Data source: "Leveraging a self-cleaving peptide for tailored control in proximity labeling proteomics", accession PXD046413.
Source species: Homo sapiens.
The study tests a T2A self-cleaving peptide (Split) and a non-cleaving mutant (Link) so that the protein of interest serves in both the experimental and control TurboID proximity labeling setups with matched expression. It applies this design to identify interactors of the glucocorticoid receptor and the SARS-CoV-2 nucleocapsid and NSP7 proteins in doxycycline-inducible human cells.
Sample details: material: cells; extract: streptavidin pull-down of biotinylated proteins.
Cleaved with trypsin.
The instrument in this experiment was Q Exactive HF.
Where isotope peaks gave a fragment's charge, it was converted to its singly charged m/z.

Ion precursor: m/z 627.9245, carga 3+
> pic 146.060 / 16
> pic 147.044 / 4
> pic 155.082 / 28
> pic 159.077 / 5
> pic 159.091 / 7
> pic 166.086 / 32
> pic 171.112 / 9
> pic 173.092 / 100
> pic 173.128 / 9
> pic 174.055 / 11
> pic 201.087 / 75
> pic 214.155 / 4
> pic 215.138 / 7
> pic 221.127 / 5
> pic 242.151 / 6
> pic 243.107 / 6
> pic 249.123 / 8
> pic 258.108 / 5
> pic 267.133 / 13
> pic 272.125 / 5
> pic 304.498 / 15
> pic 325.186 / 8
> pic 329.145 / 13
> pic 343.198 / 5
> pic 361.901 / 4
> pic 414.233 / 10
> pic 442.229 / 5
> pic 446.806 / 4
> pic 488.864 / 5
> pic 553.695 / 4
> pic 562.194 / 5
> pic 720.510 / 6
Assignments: y3++ +VVK (173.128), b1 +[Acetyl]-M (174.055)
Top hit: [Acetyl]-MSDQDHSMDEM[Oxidation]TAVVK
Estimated confidence: 30%
Alternatives: [Acetyl]-MSDQDHSM[Oxidation]DEMTAVVK (confidence 20%); [Acetyl]-M[Oxidation]SDQDHSMDEMTAVVK (confidence 10%)